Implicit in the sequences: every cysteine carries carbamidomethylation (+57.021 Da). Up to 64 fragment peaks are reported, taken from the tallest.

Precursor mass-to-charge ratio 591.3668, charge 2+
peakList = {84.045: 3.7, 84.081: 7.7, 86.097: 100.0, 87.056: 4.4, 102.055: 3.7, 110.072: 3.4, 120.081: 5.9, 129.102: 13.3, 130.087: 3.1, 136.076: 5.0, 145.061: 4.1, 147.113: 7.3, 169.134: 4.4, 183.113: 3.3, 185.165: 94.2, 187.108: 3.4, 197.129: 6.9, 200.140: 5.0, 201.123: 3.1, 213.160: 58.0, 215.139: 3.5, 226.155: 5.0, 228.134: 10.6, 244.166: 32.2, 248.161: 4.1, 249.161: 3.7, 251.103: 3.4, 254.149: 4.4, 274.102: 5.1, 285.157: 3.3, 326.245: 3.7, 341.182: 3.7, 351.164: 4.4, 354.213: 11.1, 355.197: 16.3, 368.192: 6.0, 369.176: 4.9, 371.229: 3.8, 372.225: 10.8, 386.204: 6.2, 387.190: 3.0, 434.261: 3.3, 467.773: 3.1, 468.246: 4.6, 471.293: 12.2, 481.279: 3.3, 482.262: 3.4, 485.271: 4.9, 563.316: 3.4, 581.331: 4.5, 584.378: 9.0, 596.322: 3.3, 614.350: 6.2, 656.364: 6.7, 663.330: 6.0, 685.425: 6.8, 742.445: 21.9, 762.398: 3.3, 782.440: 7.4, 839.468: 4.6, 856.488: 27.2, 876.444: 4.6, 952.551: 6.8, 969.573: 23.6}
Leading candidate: LVLNGTLVQPK
Assignment confidence: secure, 99%
Molecular formula: C54H96N14O15 | Calculated monoisotopic mass: 1180.7180 Da | Precursor mass error: +0.9 ppm | Bond coverage: 9 of 10 | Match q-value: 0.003
Assignments: 84.05 [imm(Q-NH3)]; 84.08 [imm(K-NH3)]; 86.10 [imm(L/I)]; 87.06 [imm(N)]; 129.10 [y1-H2O+]; 130.09 [y1-NH3+]; 147.11 [y1+]; 185.17 [a2+]; 197.13 [internal TL-H2O]; 200.14 [internal LN-CO]; 213.16 [b2+]; 215.14 [internal TL]; 226.16 [y2-H2O+]; 228.13 [internal LN]; 244.17 [y2+]; 285.16 [internal LNG]; 326.25 [b3+]; 354.21 [y3-H2O+]; 355.20 [y3-NH3+]; 371.23 [internal GTLV]; 372.23 [y3+]; 386.20 [internal LNGT]; 471.29 [y4+]; 581.33 [b6-NH3+]; 584.38 [y5+]; 685.43 [y6+]; 742.45 [y7+]; 839.47 [y8-NH3+]; 856.49 [y8+]; 952.55 [y9-NH3+]; 969.57 [y9+]

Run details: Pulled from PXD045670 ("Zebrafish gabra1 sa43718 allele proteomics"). Sampled organism(s): Danio rerio. Sample conditions: material: whole brain homogenate. The sample was digested using trypsin. Spectrometer: Q Exactive.